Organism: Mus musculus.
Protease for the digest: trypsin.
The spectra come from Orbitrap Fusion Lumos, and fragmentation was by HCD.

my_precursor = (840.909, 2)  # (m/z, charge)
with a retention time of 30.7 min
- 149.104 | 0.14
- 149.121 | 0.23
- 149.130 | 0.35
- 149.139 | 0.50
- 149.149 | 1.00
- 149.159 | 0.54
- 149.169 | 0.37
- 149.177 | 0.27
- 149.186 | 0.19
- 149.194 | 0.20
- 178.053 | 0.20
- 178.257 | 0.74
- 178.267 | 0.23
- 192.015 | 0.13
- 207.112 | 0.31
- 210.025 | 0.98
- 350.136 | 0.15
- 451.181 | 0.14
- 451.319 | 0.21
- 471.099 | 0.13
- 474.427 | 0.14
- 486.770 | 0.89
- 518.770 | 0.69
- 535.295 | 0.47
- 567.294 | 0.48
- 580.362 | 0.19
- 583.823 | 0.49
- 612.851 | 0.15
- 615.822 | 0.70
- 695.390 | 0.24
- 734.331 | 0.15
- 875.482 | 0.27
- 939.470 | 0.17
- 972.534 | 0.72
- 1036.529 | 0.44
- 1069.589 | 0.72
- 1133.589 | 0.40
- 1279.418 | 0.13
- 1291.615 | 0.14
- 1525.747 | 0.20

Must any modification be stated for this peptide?
Yes, the following: oxidation on M9 and a TMTpro tag on K12.

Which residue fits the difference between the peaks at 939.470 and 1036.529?
The gap comes to 97.059. The residue that fits is proline (P), residue mass 97.053.

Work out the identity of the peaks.
y1+ = 451.319; y2+ = 580.362; y3+ = 695.390; y5+ = 939.470; y6+ = 1036.529; y6++ = 518.770; y7+ = 1133.589; y7++ = 567.294; y8++ = 615.822; b3+ = 350.136; b4+ = 451.181; y5-CH4SO+ = 875.482; y6-CH4SO+ = 972.534; y6-CH4SO++ = 486.770; y7-CH4SO+ = 1069.589; y7-CH4SO++ = 535.295; y8-CH4SO++ = 583.823; a2+ = 207.112

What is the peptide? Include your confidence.
  SFDTPPPPM[+15.9949]DEK[+304.2071] - 90%
  SFDTPPPP[+15.9949]MDEK[+304.2071] - 5%